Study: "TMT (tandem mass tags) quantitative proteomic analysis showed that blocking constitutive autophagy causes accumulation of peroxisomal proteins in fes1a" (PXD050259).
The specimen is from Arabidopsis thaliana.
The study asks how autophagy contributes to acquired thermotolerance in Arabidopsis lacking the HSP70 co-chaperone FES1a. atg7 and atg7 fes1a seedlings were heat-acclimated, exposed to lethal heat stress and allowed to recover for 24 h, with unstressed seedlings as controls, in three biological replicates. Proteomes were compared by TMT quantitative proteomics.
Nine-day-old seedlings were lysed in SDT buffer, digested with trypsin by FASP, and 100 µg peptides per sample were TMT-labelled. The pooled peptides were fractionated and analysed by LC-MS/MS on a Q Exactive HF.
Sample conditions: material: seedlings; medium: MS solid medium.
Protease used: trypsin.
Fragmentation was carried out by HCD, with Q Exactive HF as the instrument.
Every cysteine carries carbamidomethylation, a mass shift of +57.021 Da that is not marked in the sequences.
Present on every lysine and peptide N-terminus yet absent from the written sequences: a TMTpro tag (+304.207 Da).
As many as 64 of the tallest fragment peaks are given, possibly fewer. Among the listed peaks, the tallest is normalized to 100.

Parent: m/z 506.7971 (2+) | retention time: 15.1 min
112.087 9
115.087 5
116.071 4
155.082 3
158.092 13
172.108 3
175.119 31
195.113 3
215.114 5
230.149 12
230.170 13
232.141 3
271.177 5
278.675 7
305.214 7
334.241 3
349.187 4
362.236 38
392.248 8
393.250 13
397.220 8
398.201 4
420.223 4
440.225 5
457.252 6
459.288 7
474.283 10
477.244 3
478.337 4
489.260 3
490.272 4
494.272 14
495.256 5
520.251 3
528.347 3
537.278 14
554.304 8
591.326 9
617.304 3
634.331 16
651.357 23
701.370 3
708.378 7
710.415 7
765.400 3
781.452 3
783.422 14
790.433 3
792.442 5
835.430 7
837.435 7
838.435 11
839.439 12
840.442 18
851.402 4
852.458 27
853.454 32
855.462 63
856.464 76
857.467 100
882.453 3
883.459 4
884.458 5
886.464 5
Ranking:
* GPPPGAGR [almost certain]
Elemental formula: C38[13C]7H74N12[15N]2O12; Theoretical neutral mass: 1011.5786 Da; Backbone bonds with an ion: 6 of 7; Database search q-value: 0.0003; Residues the ladder does not order: P4-G5
Ion assignments:
112.087 9 immonium R-NH3
115.087 5 unassigned
116.071 4 unassigned
155.082 3 unassigned
158.092 13 y1-NH3
172.108 3 unassigned
175.119 31 y1
195.113 3 unassigned
215.114 5 y2-NH3
230.149 12 unassigned
230.170 13 unassigned
232.141 3 y2
271.177 5 unassigned
278.675 7 unassigned
305.214 7 cleaved tag
334.241 3 a1
349.187 4 PPPG internal
362.236 38 b1
392.248 8 unassigned
393.250 13 unassigned
397.220 8 unassigned
398.201 4 unassigned
420.223 4 PPPGA internal
440.225 5 y5-NH3
457.252 6 y5
459.288 7 b2
474.283 10 unassigned
477.244 3 PPPGAG internal
478.337 4 unassigned
489.260 3 unassigned
490.272 4 unassigned
494.272 14 unassigned
495.256 5 unassigned
520.251 3 unassigned
528.347 3 a3
537.278 14 y6-NH3
554.304 8 y6
591.326 9 unassigned
617.304 3 unassigned
634.331 16 y7-NH3
651.357 23 y7
701.370 3 unassigned
708.378 7 unassigned
710.415 7 b5
765.400 3 unassigned
781.452 3 b6
783.422 14 unassigned
790.433 3 unassigned
792.442 5 unassigned
835.430 7 unassigned
837.435 7 unassigned
838.435 11 unassigned
839.439 12 unassigned
840.442 18 unassigned
851.402 4 unassigned
852.458 27 unassigned
853.454 32 unassigned
855.462 63 unassigned
856.464 76 unassigned
857.467 100 unassigned
882.453 3 unassigned
883.459 4 unassigned
884.458 5 unassigned
886.464 5 unassigned